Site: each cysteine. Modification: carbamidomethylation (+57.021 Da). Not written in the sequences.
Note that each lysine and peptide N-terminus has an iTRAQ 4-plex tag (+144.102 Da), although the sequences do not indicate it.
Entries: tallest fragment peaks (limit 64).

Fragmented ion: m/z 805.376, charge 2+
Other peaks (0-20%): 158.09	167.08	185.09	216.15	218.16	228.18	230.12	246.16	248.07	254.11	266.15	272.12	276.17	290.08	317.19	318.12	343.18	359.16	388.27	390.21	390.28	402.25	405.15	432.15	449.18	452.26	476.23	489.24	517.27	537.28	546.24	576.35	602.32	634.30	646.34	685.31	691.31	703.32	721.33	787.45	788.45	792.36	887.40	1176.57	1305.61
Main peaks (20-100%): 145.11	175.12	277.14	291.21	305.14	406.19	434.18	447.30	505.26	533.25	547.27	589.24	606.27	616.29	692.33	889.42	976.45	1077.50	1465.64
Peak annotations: b2 = 434.18, b1 = 305.14, y5-NH3 = 589.24, y5 = 606.27, y1 = 175.12, y8 = 889.42, y10 = 1077.50, cleaved tag = 145.11, a1 = 277.14, b3 = 533.25, a2 = 406.19, y9 = 976.45, b4-H2O = 616.29, a3 = 505.26, internal-SPS-H2O = 254.11, y12 = 1305.61, y11 = 1176.57, y2-NH3 = 318.12, internal-SP = 185.09, internal-SC = 248.07, b4 = 634.30, b5 = 721.33, internal-SP-H2O = 167.08, b5-H2O = 703.32, internal-PSSC = 432.15, y3-NH3 = 405.15, b7-H2O = 887.40, internal-SPS = 272.12, y1-NH3 = 158.09, y7 = 792.36
Assignment: CEVTSPSVPSSCR - confident, 99%
Mods: only the fixed ones; Calculated monoisotopic mass: 1608.7358 Da; Cleavages seen: 8 of 12

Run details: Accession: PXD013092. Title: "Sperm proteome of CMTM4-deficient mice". The sample under study is from Mus musculus. Sample details: material: sperm; itraq mix: Cmtm4 knockout and wild type. Digestion was done with trypsin. Data acquired on Q Exactive.